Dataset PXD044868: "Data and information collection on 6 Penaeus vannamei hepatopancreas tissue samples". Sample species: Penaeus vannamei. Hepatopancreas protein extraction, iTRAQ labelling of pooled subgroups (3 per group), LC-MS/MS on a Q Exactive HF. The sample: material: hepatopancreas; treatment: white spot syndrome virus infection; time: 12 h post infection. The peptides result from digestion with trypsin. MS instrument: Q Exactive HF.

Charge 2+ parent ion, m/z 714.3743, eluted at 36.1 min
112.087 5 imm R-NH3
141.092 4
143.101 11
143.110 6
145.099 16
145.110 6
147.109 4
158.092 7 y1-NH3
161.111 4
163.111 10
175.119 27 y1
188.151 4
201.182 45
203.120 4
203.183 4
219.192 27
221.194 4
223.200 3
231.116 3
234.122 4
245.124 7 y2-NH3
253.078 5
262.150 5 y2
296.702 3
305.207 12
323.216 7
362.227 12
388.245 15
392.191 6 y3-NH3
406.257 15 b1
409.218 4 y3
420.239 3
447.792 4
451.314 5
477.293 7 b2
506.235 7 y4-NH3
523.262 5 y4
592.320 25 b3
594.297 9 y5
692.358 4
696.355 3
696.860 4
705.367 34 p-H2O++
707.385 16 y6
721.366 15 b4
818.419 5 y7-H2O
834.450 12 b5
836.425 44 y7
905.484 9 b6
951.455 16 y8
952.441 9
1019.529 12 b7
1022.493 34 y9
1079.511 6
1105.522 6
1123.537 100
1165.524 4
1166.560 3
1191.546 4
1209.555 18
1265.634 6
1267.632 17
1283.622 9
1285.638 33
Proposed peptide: [iTRAQ8plex]-TADELANFSR
Confidence: 0.99
Modifications: an iTRAQ 8-plex tag on the N-terminus
Backbone bonds with an ion: 9 of 9
Protein match: T-complex protein 1 subunit theta (C7M84_009137, A0A3R7QPD2)
Location: 261-270